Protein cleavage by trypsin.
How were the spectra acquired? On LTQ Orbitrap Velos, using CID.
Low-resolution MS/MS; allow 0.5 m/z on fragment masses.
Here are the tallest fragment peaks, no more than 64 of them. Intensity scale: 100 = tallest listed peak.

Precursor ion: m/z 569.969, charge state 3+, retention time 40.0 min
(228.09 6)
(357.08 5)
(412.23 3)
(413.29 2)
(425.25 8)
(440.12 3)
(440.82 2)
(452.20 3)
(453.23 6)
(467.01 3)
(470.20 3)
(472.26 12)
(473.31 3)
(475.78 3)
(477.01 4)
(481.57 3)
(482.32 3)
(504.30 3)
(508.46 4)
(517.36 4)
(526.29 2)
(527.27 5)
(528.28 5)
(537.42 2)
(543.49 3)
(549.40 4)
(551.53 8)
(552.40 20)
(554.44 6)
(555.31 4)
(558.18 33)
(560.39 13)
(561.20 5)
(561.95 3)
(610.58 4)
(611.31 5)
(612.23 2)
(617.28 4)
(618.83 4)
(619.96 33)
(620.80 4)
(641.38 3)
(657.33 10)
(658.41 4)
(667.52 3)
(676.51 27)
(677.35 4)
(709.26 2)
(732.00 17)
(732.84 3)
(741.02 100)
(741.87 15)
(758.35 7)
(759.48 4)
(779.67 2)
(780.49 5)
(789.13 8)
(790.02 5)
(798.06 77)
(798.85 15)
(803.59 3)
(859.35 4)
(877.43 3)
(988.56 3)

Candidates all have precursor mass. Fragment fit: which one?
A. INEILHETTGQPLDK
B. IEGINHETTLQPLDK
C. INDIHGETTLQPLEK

INEILHETTGQPLDK, option A. How many b and y ions match? 18 for A, 8 for B and 7 for C.

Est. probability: 99%
Identified fragments:
741.02 y13(2+)
798.06 y14(2+)
619.96 y11(2+)
676.51 y12(2+)
732.00 y13-H2O(2+)
472.26 y4
657.33 y6
425.25 b7(2+)
789.13 y14-H2O(2+)
758.35 y7
228.09 b2
453.23 b4-NH3
859.35 y8
618.83 b11(2+)
658.41 y6 isotope
759.48 y7 isotope
470.20 b4
475.78 b8(2+)
473.31 y4 isotope
988.56 y9
452.20 b4-H2O